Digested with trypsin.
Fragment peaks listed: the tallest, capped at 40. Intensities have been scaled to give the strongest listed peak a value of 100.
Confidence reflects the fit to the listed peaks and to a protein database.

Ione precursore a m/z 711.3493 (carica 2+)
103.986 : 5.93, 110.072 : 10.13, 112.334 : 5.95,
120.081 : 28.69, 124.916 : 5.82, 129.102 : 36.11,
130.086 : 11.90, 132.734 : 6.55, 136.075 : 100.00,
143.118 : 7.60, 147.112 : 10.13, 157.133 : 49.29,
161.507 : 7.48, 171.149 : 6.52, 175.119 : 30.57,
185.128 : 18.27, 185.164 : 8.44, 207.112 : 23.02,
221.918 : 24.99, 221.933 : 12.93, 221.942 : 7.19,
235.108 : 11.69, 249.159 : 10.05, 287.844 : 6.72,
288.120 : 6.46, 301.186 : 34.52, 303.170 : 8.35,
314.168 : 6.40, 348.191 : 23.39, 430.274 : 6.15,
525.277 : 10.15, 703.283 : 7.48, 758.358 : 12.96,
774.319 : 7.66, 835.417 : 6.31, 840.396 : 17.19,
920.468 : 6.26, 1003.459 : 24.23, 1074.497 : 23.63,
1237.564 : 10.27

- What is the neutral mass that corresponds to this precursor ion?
  Multiplying (m/z − 1.00728) by 2 gives a neutral mass of 1420.684 Da.

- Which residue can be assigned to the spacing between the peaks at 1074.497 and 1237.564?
  The gap amounts to 163.067; the matching residue is tyrosine (Y) at residue mass 163.063.

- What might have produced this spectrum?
  ALYAYQ[+0.9840]WSHPGK
Confidence in the match: 0.98

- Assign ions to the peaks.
  Imm-H at 110.072 | y(1)-H2O at 129.102 | y(1)-NH3 at 130.086 | Imm-Y at 136.075 | y(1) at 147.112 | a(2) at 157.133 | b(2) at 185.128 | internal YA-CO at 207.112 | internal YA at 235.108 | y(3) at 301.186 | b(3) at 348.191 | y(5) at 525.277 | y(7) at 840.396 | y(8) at 1003.459 | y(9) at 1074.497 | y(10) at 1237.564

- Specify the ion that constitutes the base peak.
  m/z 136.075: Imm-Y, the immonium ion of tyrosine.